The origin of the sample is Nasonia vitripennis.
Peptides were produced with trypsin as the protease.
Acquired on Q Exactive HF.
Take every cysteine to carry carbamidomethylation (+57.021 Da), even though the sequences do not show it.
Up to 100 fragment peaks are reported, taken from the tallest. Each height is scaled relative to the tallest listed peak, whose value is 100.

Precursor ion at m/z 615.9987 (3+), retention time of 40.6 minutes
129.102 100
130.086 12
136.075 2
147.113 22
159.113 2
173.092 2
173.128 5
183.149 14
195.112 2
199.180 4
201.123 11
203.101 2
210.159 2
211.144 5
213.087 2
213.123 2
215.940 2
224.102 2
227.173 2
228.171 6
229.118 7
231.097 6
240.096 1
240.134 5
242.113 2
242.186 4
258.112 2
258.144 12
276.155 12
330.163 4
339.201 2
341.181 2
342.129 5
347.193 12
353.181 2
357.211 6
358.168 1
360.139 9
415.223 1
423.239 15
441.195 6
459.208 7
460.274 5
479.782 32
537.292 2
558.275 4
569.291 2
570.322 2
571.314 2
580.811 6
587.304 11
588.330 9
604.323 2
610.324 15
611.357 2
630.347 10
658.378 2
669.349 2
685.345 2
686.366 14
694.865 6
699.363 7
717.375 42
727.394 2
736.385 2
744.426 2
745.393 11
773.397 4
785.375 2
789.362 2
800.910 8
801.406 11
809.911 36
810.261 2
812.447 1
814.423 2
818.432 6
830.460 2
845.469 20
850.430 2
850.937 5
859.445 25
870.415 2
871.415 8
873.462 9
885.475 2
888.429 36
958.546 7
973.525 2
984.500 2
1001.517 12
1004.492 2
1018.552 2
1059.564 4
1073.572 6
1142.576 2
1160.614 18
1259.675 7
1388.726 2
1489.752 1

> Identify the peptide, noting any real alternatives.
KVETEVSDLKEQLAEK - firm

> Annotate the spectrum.
147.113 y1
276.155 y2
347.193 y3
460.274 y4
588.330 y5
717.375 y6
845.469 y7
423.239 y7(2+)
958.546 y8
479.782 y8(2+)
1073.572 y9
537.292 y9(2+)
1160.614 y10
580.811 y10(2+)
1259.675 y11
630.347 y11(2+)
1388.726 y12
694.865 y12(2+)
1489.752 y13
745.393 y13(2+)
809.911 y14(2+)
859.445 y15(2+)
228.171 b2
357.211 b3
587.304 b5
686.366 b6
773.397 b7
888.429 b8
1001.517 b9
850.430 b15(2+)
129.102 y1-18
130.086 y1-17
258.144 y2-18
330.163 y3-17
570.322 y5-18
571.314 y5-17
699.363 y6-18
736.385 y13-18(2+)
800.910 y14-18(2+)
801.406 y14-17(2+)
850.937 y15-17(2+)
210.159 b2-18
211.144 b2-17
339.201 b3-18
569.291 b5-18
669.349 b6-17
870.415 b8-18
871.415 b8-17
984.500 b9-17
685.345 b12-17(2+)
658.378 a6
973.525 a9
610.324 prec-17(3+)
201.123 int VE-28
203.101 int ET-28
213.087 int ET-18
229.118 int VE
231.097 int ET
242.186 int LK
342.129 int ETE-18
360.139 int ETE
459.208 int VETE